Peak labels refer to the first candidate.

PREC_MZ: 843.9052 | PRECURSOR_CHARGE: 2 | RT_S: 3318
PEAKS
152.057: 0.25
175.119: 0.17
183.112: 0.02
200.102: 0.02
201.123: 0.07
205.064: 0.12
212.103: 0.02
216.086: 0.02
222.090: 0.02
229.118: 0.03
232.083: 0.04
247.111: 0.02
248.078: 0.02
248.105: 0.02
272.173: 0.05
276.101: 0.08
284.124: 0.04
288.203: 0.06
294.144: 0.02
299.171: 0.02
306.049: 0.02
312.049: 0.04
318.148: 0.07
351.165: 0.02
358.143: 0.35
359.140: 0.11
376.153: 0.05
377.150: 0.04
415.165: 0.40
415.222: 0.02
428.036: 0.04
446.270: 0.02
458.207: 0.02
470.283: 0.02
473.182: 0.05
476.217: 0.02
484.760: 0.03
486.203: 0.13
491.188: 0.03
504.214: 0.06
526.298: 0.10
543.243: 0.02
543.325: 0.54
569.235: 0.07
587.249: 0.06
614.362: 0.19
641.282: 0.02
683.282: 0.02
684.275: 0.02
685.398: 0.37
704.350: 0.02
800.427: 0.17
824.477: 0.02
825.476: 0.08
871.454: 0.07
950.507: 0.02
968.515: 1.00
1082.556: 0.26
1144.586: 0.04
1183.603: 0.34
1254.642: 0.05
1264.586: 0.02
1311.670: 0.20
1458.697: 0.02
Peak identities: 175.12 [y1 +R], 288.20 [y2 +I], 446.27 [y4 +GT], 543.33 [y5 +P], 614.36 [y6 +A], 685.40 [y7 +A], 800.43 [y8 +D], 871.45 [y9 +A], 968.52 [y10 +P], 484.76 [y10^2], 1082.56 [y11 +N], 1183.60 [y12 +T], 1254.64 [y13 +A], 1311.67 [y14 +G], 1458.70 [y15 +M[+15.9949]], 229.12 [b2 +EV], 376.15 [b3 +M[+15.9949]], 504.21 [b5 +GA], 526.30 [y5-NH3], 950.51 [y10-H2O], 358.14 [b3-H2O], 415.17 [b4-H2O], 486.20 [b5-H2O], 587.25 [b6-H2O], 201.12 [a2], 476.22 [a5], 205.06 [internal M[+15.9949]G], 212.10 [internal NP], 247.11 [internal VM[+15.9949]], 276.10 [internal M[+15.9949]GA], 284.12 [internal PAD], 377.15 [internal M[+15.9949]GAT]
Candidate: EVM[+15.9949]GATNPADAAPGTIR (99%)
Elemental formula: C69H115N21O26S; Theoretical neutral mass: 1685.8043 Da; Intensity explained: 80%; Taxon: Ruegeria pomeroyi; Precursor neutral mass: 1685.796 Da

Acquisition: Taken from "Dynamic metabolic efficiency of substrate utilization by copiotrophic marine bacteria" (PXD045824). Species listed for the study: Alteromonas macleodii and Ruegeria pomeroyi DSS-3. Conditions of this sample: strain: DSS-3; material: cells; medium: glucose + acetate. Protease: trypsin. Spectrometer: Orbitrap Fusion.